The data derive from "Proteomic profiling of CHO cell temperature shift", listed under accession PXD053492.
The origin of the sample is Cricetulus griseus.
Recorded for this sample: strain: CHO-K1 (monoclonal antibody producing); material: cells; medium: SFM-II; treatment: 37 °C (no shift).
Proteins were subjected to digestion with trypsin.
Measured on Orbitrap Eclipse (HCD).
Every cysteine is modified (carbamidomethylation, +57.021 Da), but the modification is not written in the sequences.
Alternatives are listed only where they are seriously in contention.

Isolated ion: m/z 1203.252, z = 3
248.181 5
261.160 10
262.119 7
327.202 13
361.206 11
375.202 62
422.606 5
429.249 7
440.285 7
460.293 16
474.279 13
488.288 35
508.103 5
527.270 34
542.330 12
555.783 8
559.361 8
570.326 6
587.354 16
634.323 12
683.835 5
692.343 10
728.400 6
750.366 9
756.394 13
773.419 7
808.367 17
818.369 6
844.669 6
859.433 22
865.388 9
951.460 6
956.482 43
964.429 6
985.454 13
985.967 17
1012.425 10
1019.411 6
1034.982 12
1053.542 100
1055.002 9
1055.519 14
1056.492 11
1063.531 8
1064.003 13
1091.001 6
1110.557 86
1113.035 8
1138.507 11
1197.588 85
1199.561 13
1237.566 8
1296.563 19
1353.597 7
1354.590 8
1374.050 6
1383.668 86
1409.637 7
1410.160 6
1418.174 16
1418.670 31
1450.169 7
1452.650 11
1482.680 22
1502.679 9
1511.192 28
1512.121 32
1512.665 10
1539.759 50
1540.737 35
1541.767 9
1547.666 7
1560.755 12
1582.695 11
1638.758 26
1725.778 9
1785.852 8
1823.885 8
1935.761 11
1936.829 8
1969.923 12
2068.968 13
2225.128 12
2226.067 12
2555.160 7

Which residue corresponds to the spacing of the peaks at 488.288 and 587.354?
A difference of 99.066 is observed; it matches valine (V), residue mass 99.068.

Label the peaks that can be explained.
261.160	b2
262.119	internal FN
327.202	internal NLV
361.206	y3
375.202	b3
460.293	a4
488.288	b4
527.270	y9(2+)
555.783	y10(2+)
559.361	a5
570.326	b5-17
587.354	b5
634.323	y5
683.835	y12-17(2+)
692.343	y12(2+)
756.394	b7-17
773.419	b7
859.433	y7
956.482	y8
985.454	b18(2+)
1034.982	b19(2+)
1053.542	y9
1055.002	b20-17(2+)
1110.557	y10
1113.035	b21(2+)
1197.588	y11
1383.668	y12
1409.637	y26-17(2+)
1418.174	y26(2+)
1418.670	y26(2+) isotope
1482.680	y27(2+)
1502.679	y28-17(2+)
1511.192	y28(2+)
1539.759	y14
1823.885	y17
1969.923	b18
2068.968	b19
2555.160	b24

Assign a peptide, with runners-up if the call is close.
LFNLVGEPSIHCTSNDGQVGVWSGPPPQCIDVK
Match probability: 90%